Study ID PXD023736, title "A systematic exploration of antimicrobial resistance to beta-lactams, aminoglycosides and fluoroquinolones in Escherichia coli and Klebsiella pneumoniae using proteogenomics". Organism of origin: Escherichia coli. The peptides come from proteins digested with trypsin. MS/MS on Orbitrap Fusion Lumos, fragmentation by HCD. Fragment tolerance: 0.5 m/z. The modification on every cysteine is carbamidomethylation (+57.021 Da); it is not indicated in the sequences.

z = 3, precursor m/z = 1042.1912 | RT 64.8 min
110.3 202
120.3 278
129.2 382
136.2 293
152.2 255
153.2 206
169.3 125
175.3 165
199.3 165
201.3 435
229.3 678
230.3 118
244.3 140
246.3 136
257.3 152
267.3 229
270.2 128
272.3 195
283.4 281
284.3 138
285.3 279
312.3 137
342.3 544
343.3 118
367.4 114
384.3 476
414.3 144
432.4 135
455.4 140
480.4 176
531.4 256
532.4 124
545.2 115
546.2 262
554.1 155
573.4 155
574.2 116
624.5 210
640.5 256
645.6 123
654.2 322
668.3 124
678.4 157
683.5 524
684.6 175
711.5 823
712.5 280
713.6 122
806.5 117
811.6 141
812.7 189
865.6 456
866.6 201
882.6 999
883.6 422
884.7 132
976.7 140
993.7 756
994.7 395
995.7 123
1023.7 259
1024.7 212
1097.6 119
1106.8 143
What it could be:
1) RPLLCAPGKPMLLGFSDSSYQKFFHEV, 90%
Modified residues: only the fixed ones
Molecular formula: C144H218N36O38S2
Intensity explained: 52%
Measured neutral mass: 3123.552 Da
Residues the ladder does not order: R1-L3, P7-G8, M11-S19, Y20-Q21, H25-V27
Marked peaks: 384.3: y3 | 531.4: y4 | 678.4: y5 | 806.5: y6 | 1097.6: y8 | 882.6: y23^3 | 367.4: b3 | 480.4: b4 | 640.5: b5 | 711.5: b6 | 865.6: b8 | 993.7: b9 | 546.2: b10^2 | 229.3: y2-H2O | 976.7: b9-NH3 | 129.2: a1 | 683.5: a6 | 110.3: immonium H | 120.3: immonium F | 136.2: immonium Y | 712.5: b6 iso1 | 866.6: b8 iso1 | 994.7: b9 iso1